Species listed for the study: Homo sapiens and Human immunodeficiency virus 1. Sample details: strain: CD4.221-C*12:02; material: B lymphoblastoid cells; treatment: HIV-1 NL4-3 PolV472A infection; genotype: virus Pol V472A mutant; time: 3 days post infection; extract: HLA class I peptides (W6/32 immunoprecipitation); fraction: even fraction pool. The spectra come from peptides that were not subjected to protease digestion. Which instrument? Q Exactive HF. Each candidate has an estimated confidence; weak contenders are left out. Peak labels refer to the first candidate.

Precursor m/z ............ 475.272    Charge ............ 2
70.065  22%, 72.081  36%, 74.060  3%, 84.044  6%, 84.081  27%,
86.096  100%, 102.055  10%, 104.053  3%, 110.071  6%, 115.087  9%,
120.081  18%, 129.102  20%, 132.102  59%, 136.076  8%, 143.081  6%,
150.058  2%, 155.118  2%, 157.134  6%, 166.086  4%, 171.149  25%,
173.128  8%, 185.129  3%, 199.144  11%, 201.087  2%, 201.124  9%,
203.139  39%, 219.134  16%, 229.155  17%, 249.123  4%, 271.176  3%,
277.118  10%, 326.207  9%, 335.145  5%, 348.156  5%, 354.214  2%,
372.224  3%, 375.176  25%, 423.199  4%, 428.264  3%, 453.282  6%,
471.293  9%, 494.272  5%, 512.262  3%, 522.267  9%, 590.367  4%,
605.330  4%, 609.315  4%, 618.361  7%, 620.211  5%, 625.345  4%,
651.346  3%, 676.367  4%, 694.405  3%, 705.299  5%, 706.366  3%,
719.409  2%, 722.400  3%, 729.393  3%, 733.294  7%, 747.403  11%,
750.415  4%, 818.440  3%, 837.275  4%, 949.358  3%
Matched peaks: 132.10 -> y1; 203.14 -> y2; 143.08 -> b2; 271.18 -> b3; 372.22 -> b4; 471.29 -> b5; 618.36 -> b6; 747.40 -> b7; 818.44 -> b8; 185.13 -> y2-H2O; 354.21 -> b4-H2O; 453.28 -> b5-H2O; 729.39 -> b7-H2O; 115.09 -> a2; 590.37 -> a6; 719.41 -> a7; 173.13 -> internal-TV-CO; 201.09 -> internal-EA; 201.12 -> internal-TV; 249.12 -> internal-FE-CO; 277.12 -> internal-FE; 348.16 -> internal-FEA; 72.08 -> immonium V; 74.06 -> immonium T; 84.04 -> immonium E-H2O; 84.08 -> immonium K-NH3; 86.10 -> immonium L/I; 102.06 -> immonium E; 120.08 -> immonium F
Candidate: AAKTVFEAL - confident, 99%
Formula: C44H72N10O13; Calculated mass: 948.5280 Da; Intensity explained: 61%; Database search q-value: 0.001